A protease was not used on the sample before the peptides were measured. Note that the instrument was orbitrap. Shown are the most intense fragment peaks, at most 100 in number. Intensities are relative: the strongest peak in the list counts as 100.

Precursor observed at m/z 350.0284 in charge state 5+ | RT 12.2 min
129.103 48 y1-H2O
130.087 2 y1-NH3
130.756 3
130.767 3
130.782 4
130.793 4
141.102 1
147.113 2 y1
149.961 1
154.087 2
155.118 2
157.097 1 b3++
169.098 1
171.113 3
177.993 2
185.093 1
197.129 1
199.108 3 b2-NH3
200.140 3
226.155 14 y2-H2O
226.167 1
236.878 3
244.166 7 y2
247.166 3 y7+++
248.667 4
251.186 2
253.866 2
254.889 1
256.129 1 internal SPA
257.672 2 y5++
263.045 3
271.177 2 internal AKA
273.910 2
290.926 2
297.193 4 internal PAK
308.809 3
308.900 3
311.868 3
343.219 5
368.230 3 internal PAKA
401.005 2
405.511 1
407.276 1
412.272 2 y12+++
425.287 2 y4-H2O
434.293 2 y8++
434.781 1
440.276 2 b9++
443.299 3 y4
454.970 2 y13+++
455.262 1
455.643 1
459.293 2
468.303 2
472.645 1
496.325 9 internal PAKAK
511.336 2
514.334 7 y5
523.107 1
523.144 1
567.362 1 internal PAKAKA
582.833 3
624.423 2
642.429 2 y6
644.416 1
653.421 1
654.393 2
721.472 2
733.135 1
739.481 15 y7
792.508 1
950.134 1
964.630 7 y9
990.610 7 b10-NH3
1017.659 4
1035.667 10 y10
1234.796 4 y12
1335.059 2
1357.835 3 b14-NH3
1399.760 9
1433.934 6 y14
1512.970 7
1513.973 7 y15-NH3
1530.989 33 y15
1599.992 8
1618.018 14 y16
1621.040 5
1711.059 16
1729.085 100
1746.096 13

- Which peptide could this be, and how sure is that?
  KSPAKAKAPKPKAAKPK
Match confidence: 99%

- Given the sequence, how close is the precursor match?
  The calculated value is m/z 350.0281, and the resulting error is +0.9 ppm.

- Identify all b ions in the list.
  b3 and b9.